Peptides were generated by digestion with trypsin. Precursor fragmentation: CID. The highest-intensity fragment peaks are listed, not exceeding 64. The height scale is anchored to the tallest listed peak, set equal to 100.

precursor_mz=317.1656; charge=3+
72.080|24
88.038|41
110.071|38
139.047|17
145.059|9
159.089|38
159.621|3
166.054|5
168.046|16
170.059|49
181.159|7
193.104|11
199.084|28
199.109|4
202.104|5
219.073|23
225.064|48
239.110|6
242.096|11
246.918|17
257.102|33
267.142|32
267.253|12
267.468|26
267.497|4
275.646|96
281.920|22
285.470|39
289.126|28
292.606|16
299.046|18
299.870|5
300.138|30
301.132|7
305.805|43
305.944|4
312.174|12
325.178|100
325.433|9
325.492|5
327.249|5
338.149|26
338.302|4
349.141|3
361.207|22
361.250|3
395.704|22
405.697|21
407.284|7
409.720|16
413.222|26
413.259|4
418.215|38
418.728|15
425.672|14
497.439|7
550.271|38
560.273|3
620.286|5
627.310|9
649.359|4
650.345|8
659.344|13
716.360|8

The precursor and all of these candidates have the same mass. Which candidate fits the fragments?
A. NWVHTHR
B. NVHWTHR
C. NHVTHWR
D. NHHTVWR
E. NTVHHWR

Option A, NWVHTHR.

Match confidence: 90%
Ions assigned:
72.080	immonium V
110.071	immonium H
159.089	immonium W
275.646	y4(2+)
301.132	b2
312.174	y2
325.178	y5(2+)
413.222	y3
418.215	y6(2+)
550.271	y4
620.286	b5-H2O
649.359	y5